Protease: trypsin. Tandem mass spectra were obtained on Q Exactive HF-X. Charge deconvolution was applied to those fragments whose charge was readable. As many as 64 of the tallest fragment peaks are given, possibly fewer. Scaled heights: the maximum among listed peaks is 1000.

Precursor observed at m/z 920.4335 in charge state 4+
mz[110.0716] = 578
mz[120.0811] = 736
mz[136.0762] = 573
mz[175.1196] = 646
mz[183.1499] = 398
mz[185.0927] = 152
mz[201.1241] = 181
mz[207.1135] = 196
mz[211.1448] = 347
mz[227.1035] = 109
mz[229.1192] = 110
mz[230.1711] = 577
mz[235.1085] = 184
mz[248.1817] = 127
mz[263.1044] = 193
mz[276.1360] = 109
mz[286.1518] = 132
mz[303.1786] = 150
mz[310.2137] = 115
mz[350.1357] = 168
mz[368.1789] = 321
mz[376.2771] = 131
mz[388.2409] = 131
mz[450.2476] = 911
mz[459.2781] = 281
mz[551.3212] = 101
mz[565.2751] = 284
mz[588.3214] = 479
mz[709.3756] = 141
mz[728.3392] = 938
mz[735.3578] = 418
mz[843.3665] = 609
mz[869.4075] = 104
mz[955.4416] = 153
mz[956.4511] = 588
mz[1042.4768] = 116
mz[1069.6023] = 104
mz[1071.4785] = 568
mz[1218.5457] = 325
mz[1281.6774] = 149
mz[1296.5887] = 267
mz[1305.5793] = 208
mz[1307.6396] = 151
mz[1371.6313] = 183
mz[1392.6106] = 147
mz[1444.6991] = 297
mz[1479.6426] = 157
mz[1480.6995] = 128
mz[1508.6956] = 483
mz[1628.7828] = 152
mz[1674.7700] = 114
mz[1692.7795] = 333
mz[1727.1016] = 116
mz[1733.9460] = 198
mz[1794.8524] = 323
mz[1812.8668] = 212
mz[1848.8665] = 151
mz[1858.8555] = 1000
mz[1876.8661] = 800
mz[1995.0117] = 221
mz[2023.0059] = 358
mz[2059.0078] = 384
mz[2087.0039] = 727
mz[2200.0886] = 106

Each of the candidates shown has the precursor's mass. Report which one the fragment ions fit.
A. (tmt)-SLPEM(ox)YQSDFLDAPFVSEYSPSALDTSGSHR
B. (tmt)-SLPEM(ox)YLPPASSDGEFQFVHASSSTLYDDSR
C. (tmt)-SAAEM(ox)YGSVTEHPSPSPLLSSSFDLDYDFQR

Pick C, (tmt)-SAAEM(ox)YGSVTEHPSPSPLLSSSFDLDYDFQR. Number of matched b and y ions: 3 for A, 2 for B and 24 for C.

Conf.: very strong
Ions assigned:
mz,ion
1858.8555,b16-H2O+
728.3392,y5+
450.2476,y3+
1876.8661,b16+
120.0811,imm F
2087.0039,b18+
175.1196,y1+
843.3665,y6+
956.4511,y7+
110.0716,imm H
230.1711,intact tag
136.0762,imm Y
1071.4785,y8+
1508.6956,b12+
588.3214,b4+
735.3578,b5+
183.1499,internal PL-CO
2059.0078,a18+
2023.0059,b18-CH4SO+
211.1448,internal PL
1692.7795,b14+
1218.5457,y9+
1444.6991,b12-CH4SO+
565.2751,y4+
459.2781,b3+
1812.8668,b16-CH4SO+
1305.5793,y10+
207.1135,internal SF-CO
263.1044,internal FD
235.1085,internal SF
1371.6313,b11+
201.1241,internal VT
350.1357,internal SFD
1479.6426,y12+
955.4416,b7+
185.0927,internal PS
1628.7828,b14-CH4SO+
1848.8665,a16+
1307.6396,b11-CH4SO+
303.1786,y2+
1392.6106,y11+
286.1518,y2-NH3+
388.2409,b2+
1480.6995,a12+
1042.4768,b8+
1674.7700,b14-H2O+
229.1192,internal DL
276.1360,internal FQ
2200.0886,b19+